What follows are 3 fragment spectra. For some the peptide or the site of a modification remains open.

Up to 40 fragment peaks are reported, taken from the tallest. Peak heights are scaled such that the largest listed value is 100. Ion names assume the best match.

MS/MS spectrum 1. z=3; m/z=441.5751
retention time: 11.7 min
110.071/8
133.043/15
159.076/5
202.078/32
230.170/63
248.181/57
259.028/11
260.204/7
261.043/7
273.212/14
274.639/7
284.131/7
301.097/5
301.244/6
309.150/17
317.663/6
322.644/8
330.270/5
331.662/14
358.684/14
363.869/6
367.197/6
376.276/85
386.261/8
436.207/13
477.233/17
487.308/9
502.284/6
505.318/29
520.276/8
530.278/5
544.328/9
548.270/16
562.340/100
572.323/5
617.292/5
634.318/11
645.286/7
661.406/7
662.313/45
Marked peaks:
y1 +K(tmt): 376.276
y2 +E: 505.318
y3 +G: 562.340
y4 +V: 661.406
b2 +(tmt)-C(cam)S: 477.233
b3 +A: 548.270
b4 +N: 662.313
y2-H2O: 487.308
y3-H2O: 544.328
b4-NH3: 645.286
a3: 520.276
a4: 634.318
int. SA: 159.076
immonium C(cam): 133.043
whole tag: 230.170
Proposed peptides:
#1 (tmt)-C(cam)SANVGEK(tmt) (confident)
Source protein: Phosphoenolpyruvate carboxykinase (ATP) (pckA, A0A1Z3W7W2)

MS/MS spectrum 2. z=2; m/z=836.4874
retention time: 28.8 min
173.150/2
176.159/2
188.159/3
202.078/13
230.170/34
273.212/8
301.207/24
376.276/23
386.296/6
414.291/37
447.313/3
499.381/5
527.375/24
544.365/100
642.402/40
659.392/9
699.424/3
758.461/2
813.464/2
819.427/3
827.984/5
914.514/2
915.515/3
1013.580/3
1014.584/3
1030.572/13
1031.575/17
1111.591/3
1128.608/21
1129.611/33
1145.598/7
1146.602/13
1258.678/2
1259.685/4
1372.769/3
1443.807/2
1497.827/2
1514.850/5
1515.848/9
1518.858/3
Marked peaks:
y1 +K(tmt): 376.276
y3 +AP: 544.365
y4 +D: 659.392
y8: 1030.572
y9 +D: 1145.598
y10 +I: 1258.678
b1 +(tmt)-A: 301.207
b2 +I: 414.291
b3 +I: 527.375
b4 +D: 642.402
b5 +G: 699.424
b8 +SIN: 1013.580
b9 +D: 1128.608
b9-NH3: 1111.591
a1: 273.212
a2: 386.296
a3: 499.381
whole tag: 230.170
b8 iso1: 1014.584
y8 iso1: 1031.575
Proposed peptides:
#1 (tmt)-AIIDGSINDAPK(tmt) (leaning)

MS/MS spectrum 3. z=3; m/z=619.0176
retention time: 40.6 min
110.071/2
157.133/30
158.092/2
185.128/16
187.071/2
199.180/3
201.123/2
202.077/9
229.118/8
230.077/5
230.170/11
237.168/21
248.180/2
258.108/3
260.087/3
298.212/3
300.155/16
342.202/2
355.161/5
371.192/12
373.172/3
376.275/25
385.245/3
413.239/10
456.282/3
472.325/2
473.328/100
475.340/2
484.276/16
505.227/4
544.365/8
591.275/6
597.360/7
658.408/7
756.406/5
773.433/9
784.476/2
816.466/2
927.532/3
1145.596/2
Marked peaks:
y1 +K(tmt): 376.275
y2 +P: 473.328
y2++: 237.168
y3 +A: 544.365
y4 +N: 658.408
y5 +D: 773.433
y9: 1145.596
b2 +AI: 185.128
b3 +I: 298.212
b4 +D: 413.239
b5 +A: 484.276
b6 +I: 597.360
y5-NH3: 756.406
a2: 157.133
a4: 385.245
a5: 456.282
int. DA: 187.071
int. SI: 201.123
int. ID: 229.118
int. DN: 230.077
int. DGS: 260.087
int. IDA: 300.155
int. IID: 342.202
int. IDGS: 373.172
whole tag: 230.170
Proposed peptides:
#1 AIIDAIIDGSIDNAPK(tmt) (confident)
Source protein: Phosphoenolpyruvate carboxykinase (ATP) (pckA, A0A1Z3W7W2)

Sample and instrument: Source species: Chryseobacterium sp. P567. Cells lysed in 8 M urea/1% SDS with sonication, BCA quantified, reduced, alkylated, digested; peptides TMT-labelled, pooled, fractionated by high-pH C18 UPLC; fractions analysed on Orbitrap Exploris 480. enzyme=trypsin. Data were collected with HCD fragmentation on Orbitrap Exploris 480.